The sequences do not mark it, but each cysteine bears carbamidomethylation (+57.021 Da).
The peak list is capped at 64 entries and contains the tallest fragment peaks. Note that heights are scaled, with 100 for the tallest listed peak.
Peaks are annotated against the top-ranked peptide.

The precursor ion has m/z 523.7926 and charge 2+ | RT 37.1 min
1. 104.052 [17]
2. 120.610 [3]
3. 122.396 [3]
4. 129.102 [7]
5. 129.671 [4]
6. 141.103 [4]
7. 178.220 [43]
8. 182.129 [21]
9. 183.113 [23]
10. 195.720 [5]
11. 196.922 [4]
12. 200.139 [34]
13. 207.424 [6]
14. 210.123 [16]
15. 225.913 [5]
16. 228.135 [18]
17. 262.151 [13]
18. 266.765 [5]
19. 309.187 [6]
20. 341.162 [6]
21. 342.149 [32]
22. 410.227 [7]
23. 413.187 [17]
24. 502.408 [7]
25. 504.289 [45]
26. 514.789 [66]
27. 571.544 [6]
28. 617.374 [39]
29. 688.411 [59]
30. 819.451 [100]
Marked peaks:
y2 +SR: 262.15
y3 +K[GG]: 504.29
y4 +I: 617.37
y4++: 309.19
y5 +A: 688.41
y6 +M: 819.45
y6++: 410.23
b2 +QV: 228.14
b2-H2O: 210.12
b3-H2O: 341.16
b3-NH3: 342.15
b4-NH3: 413.19
a2: 200.14
p-H2O++: 514.79
Imm-M: 104.05
Sequences that fit:
1. QVMAIK[GG]SR	near certain
PTMs: a diglycine remnant of ubiquitin on K6
Calculated mass: 1045.5702 Da
Precursor error: +0.4 ppm
Intensity explained: 77%
Backbone bonds with an ion: 5 of 7
Observed mass: 1045.571 Da
Residues whose order the peaks leave open: Q1-V2, S7-R8

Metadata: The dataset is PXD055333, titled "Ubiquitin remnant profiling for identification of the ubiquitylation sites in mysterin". Species sampled: Homo sapiens. Experimental condition: strain: HEK293T; material: cells; extract: K-ε-GG ubiquitin remnant peptide enrichment. Digestion was done with trypsin. Acquisition details: instrument Orbitrap Fusion Lumos, fragmentation HCD.